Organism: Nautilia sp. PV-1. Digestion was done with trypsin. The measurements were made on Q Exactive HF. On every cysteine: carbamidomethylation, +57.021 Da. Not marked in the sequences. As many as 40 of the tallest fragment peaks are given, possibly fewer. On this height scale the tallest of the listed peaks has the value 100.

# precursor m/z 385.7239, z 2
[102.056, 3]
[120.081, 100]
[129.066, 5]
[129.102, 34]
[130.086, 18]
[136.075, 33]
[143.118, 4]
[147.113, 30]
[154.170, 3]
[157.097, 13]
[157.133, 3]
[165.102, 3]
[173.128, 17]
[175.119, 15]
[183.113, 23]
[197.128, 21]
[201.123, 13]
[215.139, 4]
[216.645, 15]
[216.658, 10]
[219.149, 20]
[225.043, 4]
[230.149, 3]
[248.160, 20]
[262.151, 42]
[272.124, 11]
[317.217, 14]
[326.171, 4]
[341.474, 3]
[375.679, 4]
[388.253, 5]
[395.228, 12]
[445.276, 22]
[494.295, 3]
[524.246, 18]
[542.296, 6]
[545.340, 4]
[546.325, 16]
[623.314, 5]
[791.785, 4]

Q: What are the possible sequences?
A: (pyro)-QITGAGLK
Confidence: 99%
Close rivals: -

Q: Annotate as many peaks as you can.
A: y1-H2O = 129.102, y1-NH3 = 130.086, y1 = 147.113, a2 = 197.128, y3 = 317.217, b3 = 326.171, y4 = 388.253, y5 = 445.276, y6 = 546.325

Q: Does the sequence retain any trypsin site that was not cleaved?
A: Missed cleavages: none.

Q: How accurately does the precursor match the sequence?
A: The deviation from the calculated m/z of 385.7240 is -0.2 ppm.